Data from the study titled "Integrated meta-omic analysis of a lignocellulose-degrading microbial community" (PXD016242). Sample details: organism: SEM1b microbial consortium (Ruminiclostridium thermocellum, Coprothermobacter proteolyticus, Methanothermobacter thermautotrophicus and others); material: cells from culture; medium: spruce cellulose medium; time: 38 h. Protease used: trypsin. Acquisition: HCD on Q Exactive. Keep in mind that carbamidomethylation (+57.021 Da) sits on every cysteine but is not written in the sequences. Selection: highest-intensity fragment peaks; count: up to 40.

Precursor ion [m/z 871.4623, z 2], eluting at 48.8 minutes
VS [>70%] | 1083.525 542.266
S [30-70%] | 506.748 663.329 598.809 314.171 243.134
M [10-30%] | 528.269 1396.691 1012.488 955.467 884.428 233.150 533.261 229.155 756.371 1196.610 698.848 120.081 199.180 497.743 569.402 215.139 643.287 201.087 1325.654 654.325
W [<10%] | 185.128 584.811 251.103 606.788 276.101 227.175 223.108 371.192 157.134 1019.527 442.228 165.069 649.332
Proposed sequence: SM[Oxidation]TGHLLGAAGAIEAIIT (0.95)
PTMs: oxidation on M2
Precursor error: +1.2 ppm
Intensity explained: 84%
From protein: 3-oxoacyl-[acyl-carrier-protein] synthase 2 (Cthe_0932, A3DDY7)
Position in protein: 335-352
Fragment assignments:
internal AI-CO: 157.134
internal AI: 185.128
internal LL-CO: 199.180
internal EA: 201.087
y2-H2O: 215.139
internal LL: 227.175
y2: 233.150
internal IE: 243.134
internal AIE: 314.171
internal GAIE: 371.192
b11-H2O(2+): 497.743
b11(2+): 506.748
b12-H2O(2+): 533.261
b12(2+): 542.266
b13(2+): 598.809
b6: 643.287
b14-H2O(2+): 654.325
b14(2+): 663.329
b15(2+): 698.848
b7: 756.371
b9: 884.428
b10: 955.467
b11: 1012.488
b12-CH4SO: 1019.527
b12: 1083.525
b13: 1196.610
b14: 1325.654
b15: 1396.691